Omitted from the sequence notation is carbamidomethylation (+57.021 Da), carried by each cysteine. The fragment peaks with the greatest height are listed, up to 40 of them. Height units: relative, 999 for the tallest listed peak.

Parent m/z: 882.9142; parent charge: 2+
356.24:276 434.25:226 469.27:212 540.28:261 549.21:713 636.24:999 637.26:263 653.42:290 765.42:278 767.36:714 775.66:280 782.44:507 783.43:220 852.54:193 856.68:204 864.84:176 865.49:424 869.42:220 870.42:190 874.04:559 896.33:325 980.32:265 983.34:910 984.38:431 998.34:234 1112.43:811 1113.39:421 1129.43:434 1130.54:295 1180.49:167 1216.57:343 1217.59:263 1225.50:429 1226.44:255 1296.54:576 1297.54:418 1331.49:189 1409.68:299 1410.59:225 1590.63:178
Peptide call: NQIIALESEMSDMQR
Estimated confidence: 99%
Mods: none
Theoretical neutral mass: 1763.8182 Da
Mass error: -2.5 ppm
Share of listed intensity explained: 85%
Bonds covered: 11 of 14
Neutral mass: 1763.814 Da
Residues whose order the peaks leave open: N1-I3, M13-Q14
Assigned peaks:
| m/z | ion |
|---|---|
| 434.25 | y_3 |
| 549.21 | y_4 |
| 636.24 | y_5 |
| 767.36 | y_6 |
| 896.33 | y_7 |
| 983.34 | y_8 |
| 1112.43 | y_9 |
| 1225.50 | y_10 |
| 1296.54 | y_11 |
| 1409.68 | y_12 |
| 356.24 | b_3 |
| 469.27 | b_4 |
| 540.28 | b_5 |
| 653.42 | b_6 |
| 782.44 | b_7 |
| 869.42 | b_8 |
| 1129.43 | b_10 |
| 1216.57 | b_11 |
| 1331.49 | b_12 |
| 1590.63 | b_14 |
| 765.42 | b_7-NH3 |
| 874.04 | prec-H2O++ |
| 637.26 | y_5 13C |
| 783.43 | b_7 13C |
| 984.38 | y_8 13C |
| 1113.39 | y_9 13C |
| 1130.54 | b_10 13C |
| 1217.59 | b_11 13C |
| 1226.44 | y_10 13C |
| 1297.54 | y_11 13C |
| 1410.59 | y_12 13C |

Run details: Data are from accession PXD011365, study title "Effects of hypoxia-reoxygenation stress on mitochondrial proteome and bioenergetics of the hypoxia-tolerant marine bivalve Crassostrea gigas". The sample was prepared from Magallana gigas. Conditions of this sample: material: gill mitochondria; extract: phosphoprotein-enriched mitochondrial proteins. Cleaved with trypsin. MS2 resolution: low (0.5 m/z tolerance).